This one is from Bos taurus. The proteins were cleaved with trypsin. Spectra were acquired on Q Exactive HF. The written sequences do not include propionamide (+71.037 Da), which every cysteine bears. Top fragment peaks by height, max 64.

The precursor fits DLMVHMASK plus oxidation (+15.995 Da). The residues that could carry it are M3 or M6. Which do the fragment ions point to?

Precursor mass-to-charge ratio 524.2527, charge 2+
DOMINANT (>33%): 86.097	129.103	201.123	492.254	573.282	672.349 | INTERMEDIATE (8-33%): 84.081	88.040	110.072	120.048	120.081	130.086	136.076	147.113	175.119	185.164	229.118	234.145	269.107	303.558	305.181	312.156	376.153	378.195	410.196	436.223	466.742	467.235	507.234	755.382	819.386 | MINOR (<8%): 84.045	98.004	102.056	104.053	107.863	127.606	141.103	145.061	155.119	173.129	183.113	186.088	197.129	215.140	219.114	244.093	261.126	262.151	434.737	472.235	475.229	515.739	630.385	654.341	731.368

Putting the modification on M3 matches b3 at 376.153, y5 at 573.282 and y6 at 672.349; putting it on M6 does not. The site of modification is M3; the peptide is DLM(+15.99)VHMASK.

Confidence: confident
Fragment assignments:
  147.11 y1
  234.15 y2
  305.18 y3
  436.22 y4
  573.28 y5
  672.35 y6
  819.39 y7
  410.20 y7++
  466.74 y8++
  229.12 b2
  376.15 b3
  129.10 y1-H2O
  130.09 y1-NH3
  654.34 y6-H2O
  755.38 y7-CH4SO
  378.20 y7-CH4SO++
  434.74 y8-CH4SO++
  312.16 b3-CH4SO
  88.04 a1
  201.12 a2
  492.25 p-CH4SO++
  515.74 p-NH3++
  261.13 internal-LM(+15.99)
  269.11 internal-HM
  84.08 Imm-K-NH3
  86.10 Imm-L/I
  104.05 Imm-M
  110.07 Imm-H